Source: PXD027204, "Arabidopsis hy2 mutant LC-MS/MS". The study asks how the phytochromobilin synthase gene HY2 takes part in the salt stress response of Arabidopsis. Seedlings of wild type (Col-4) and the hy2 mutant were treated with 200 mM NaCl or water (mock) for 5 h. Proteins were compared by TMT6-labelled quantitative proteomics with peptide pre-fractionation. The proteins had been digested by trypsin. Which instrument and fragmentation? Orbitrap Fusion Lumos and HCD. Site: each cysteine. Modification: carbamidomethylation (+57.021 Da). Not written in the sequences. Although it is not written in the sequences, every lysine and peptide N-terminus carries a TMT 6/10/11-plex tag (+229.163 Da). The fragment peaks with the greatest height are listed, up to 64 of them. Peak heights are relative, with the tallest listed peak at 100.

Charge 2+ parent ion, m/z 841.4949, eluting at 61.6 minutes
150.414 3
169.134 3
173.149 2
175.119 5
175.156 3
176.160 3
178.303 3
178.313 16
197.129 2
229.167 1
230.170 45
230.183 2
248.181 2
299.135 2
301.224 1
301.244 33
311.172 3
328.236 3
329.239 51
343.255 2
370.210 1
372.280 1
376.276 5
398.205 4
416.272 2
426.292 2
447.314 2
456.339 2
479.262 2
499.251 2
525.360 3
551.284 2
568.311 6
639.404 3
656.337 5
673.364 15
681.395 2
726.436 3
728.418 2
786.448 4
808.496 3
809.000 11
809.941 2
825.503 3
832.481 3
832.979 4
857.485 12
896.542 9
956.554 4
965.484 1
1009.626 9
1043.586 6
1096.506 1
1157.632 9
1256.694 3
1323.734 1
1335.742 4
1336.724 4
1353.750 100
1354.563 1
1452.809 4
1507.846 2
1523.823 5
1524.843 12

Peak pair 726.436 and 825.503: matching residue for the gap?
The spacing comes out at 99.067. That corresponds to valine (V), residue mass 99.068.

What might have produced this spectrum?
1) VPVNSVAIPSNVTR, 0.99

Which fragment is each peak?
y13: 1353.750
b1: 329.239
intact tag: 230.170
a1: 301.244
y6: 673.364
y8: 857.485
b8: 1009.626
y11: 1157.632
b7: 896.542
internal-PVNSVA: 568.311
y10: 1043.586
y1: 175.119
y6-NH3: 656.337
internal-PVNS: 398.205
y9: 956.554
y7: 786.448
y13-NH3: 1336.724
y13-H2O: 1335.742
parent-NH3^2+: 832.979
internal-PV-CO: 169.134
internal-PVN: 311.172
b4: 639.404
b3: 525.360
b5: 726.436
y12: 1256.694
b6: 825.503
internal-PSN: 299.135
internal-PV: 197.129
internal-PSNVT: 499.251
b2: 426.292

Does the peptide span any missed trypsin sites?
It has none.

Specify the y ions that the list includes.
y1, y6, y7, y8, y9, y10, y11, y12 and y13.

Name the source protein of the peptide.
Ribosome biogenesis protein WDR12 homolog (WDR12, Q9LF27), residues 26 to 39; number of other genes with the same peptide: 2.